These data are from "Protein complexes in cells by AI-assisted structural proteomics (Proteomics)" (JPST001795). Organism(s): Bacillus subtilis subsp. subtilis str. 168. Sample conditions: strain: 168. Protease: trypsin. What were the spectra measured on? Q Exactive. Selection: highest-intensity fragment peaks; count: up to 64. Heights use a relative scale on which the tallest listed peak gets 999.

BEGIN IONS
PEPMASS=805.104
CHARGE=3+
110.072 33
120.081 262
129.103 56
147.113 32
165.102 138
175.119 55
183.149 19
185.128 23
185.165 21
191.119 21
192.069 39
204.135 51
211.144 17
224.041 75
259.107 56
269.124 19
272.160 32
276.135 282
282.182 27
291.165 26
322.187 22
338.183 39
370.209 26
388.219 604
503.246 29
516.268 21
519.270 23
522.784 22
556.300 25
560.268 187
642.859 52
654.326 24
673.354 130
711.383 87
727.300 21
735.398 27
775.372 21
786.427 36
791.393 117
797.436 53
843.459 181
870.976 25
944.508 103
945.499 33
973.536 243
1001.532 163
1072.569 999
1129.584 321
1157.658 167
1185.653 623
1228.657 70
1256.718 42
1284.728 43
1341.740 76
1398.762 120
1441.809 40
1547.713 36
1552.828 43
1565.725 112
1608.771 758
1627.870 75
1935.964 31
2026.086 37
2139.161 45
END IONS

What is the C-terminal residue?
Lysine (K)

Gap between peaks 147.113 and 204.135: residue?
Difference 57.022, in line with glycine (G) (residue mass 57.021).

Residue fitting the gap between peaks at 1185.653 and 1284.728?
Observed 99.075, residue mass 99.068, matched to valine (V).

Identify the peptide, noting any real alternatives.
FQLAGHHPIALVGGATGLIGDPSGK - confident, 99%

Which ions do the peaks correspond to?
110.072 (immonium H), 120.081 (immonium F), 129.103 (y1-H2O), 147.113 (y1), 183.149 (int. PI-CO), 185.128 (int. LA), 204.135 (y2), 211.144 (int. PI), 259.107 (b2-NH3), 272.160 (int. TGL), 276.135 (b2), 282.182 (int. PIA), 291.165 (y3), 370.209 (y4-H2O), 388.219 (y4), 503.246 (y5), 560.268 (y6), 642.859 (b12++), 673.354 (y7), 735.398 (b15++), 786.427 (y8), 791.393 (b7), 843.459 (y9), 870.976 (b18++), 944.508 (y10), 973.536 (a9), 1001.532 (b9), 1072.569 (b10), 1129.584 (y13), 1157.658 (a11), 1185.653 (b11), 1228.657 (y14), 1256.718 (a12), 1284.728 (b12), 1341.740 (b13), 1398.762 (b14), 1552.828 (b16-H2O), 1627.870 (b17), 2026.086 (b21)

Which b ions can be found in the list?
b2, b7, b9, b10, b11, b12, b13, b14, b15, b17, b18 and b21.

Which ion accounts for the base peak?
m/z 1072.569, ion b10, the first 10 residues (FQLAGHHPIA), charge 1+.